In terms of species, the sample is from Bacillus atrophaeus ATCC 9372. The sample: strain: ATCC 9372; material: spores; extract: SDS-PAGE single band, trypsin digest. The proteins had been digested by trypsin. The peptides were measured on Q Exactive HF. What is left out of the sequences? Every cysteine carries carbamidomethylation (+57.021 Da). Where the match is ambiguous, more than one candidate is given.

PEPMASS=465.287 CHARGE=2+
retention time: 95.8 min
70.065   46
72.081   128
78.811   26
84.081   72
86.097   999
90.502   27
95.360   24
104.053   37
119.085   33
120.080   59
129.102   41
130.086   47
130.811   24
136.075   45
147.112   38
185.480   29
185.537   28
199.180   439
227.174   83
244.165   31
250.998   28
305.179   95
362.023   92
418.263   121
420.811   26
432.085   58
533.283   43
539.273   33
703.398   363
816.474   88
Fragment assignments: y1 (147.112), y3 (305.179), y4 (418.263), y5 (533.283), y7 (703.398), y8 (816.474), b2 (227.174), y1-H2O (129.102), y1-NH3 (130.086), a2 (199.180), immonium K-NH3 (84.081), immonium L/I (86.097)
Assignment: ILGLDLGTK [firm]
Molecular formula: C42H76N10O13
Monoisotopic mass: 928.5593 Da
Bond coverage: 6 of 8
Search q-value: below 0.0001
Neutral mass: 928.559 Da